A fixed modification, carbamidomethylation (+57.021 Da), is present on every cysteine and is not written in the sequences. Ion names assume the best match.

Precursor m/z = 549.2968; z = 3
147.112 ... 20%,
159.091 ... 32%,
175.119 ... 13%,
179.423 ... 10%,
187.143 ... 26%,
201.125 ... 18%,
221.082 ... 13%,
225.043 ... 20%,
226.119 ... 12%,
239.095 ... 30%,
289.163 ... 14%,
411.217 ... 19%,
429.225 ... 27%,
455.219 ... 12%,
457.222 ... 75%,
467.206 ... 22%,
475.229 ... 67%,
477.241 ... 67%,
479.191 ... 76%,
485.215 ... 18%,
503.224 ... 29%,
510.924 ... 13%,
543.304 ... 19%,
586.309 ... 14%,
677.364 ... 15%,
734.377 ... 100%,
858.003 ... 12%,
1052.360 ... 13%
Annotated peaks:
  175.119 y_1 +R
  289.163 y_3 +GG
  477.241 y_5 +ST
  677.364 y_7 +SL
  734.377 y_8 +G
  586.309 b_5
  455.219 b_4-H2O
Rank 1: EETLLVNIGSLSTGGR 0.90
Chemical formula: C69H120N20O26 | Mass error: +0.2 ppm | Bond coverage: 6 of 15 | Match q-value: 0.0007 | Source protein: protein-synthesizing GTPase (eif-2gamma, Q95XR0) | Species: Caenorhabditis elegans | Precursor neutral mass: 1644.869 Da

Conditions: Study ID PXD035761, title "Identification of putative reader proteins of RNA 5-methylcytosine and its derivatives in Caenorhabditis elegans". Sample source (organism): Caenorhabditis elegans. Sample conditions: material: whole worm lysate, RNA bait pulldown; time: gravid adult; medium: NGM plates with E. coli HB101. Digested with trypsin. Instrument | Q Exactive. Peaks come from MaxQuant's processed lists, in which most multiply charged fragments are given as 1+.